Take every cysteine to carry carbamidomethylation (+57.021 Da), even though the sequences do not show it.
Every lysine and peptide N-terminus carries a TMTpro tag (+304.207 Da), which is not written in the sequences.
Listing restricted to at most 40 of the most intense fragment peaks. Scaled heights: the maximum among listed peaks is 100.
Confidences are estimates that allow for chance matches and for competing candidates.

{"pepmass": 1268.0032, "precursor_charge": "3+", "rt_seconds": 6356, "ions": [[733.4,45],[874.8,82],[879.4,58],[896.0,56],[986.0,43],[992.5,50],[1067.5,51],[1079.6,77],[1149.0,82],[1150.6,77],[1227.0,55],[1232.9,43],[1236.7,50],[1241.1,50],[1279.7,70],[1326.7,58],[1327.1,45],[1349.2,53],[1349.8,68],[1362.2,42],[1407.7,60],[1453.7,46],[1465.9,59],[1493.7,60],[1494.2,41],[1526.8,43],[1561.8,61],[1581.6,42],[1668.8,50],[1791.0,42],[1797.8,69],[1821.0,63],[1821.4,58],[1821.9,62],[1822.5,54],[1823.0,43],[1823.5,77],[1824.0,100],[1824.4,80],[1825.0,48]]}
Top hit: VEGLLGCKPEVTIECTGAEASIQAGIYATR
How sure: 90%
Modified residues: only the fixed ones
Formula: C152[13C]14H275N39[15N]4O53S2
Monoisotopic mass: 3800.9938 Da
Precursor error: -1.6 ppm
Matched intensity: 45%
Bond coverage: 13 of 29
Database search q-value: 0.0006
Protein match: Sorbitol dehydrogenase (SORD, F6XVN0)
Measured neutral mass: 3800.988 Da
Order not shown by the fragments: V1-L5, G6-K8, P9-V11, T12-I13, C15-T16, Q23-A24, G25-R30
Interpreted peaks: 879.4 y8, 992.5 y9 +I, 1079.6 y10 +S, 1150.6 y11 +A, 1279.7 y12 +E, 1407.7 y14 +GA, 1668.8 y16 +CT, 1797.8 y17 +E, 1493.7 y25^2+, 1465.9 b8, 1791.0 b11 +PEV, 896.0 b11^2+, 1067.5 b14^2+ +TIE, 1227.0 b17^2+ +CTG, 1326.7 b19^2+ +AE, 1362.2 b20^2+ +A, 1561.8 b24^2+, 733.4 b8^2+ or y7-H2O

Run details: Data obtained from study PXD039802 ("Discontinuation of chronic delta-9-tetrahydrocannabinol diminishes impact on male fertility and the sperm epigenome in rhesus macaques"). Source species: Macaca mulatta. Recorded for this sample: run type: fraction series; material: seminal fluid; mixed conditions: pre-THC, moderate THC, heavy THC and post-discontinuation samples plus pooled reference. Protein cleavage by trypsin. Which instrument? Orbitrap Fusion. MS2 resolution: low (0.5 m/z tolerance).